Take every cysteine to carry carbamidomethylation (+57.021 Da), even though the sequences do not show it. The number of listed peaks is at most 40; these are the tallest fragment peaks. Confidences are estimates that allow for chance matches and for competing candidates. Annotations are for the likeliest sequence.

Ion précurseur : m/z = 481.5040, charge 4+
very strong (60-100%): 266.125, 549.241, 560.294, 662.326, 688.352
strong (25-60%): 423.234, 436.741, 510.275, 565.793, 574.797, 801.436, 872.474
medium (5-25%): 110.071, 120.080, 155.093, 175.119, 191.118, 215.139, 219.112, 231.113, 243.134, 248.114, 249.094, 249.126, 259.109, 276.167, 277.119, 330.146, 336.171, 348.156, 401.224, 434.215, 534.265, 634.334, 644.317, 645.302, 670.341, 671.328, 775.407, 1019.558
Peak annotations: 662.326 is b6; 549.241 is b5; 560.294 is y4; 688.352 is y5; 266.125 is b2; 872.474 is y7; 801.436 is y6; 510.275 is y8++; 423.234 is y3; 436.741 is y7++; 574.797 is y9++; 565.793 is y9-H2O++; 249.126 is int(FT); 120.080 is F immonium; 401.224 is y6++; 671.328 is y5-NH3; 348.156 is int(EFA); 231.113 is int(FT-H2O); 644.317 is b6-H2O; 243.134 is int(LE); 634.334 is a6; 215.139 is int(LE-CO); 276.167 is y2; 434.215 is b4; 110.071 is H immonium; 191.118 is int(FA-CO); 330.146 is int(EFA-H2O); 175.119 is y1; 775.407 is b7; 219.112 is int(FA); 248.114 is b2-H2O; 277.119 is int(EF); 645.302 is b6-NH3; 259.109 is int(EF-H2O); 670.341 is y5-H2O
Top hit: HQPADLLEFALQHFTR
Probability: 0.99
Mass error: +3.6 ppm
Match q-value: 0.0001
Organism: Rattus norvegicus
Precursor neutral mass: 1921.987 Da
Order taken from the database: H1-Q2, P3-A4

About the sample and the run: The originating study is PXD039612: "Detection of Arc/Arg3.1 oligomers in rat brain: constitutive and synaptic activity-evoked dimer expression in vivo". The sample analysed here came from Rattus norvegicus. Protein cleavage by trypsin. Instrument = Orbitrap Exploris 480; fragmentation = HCD.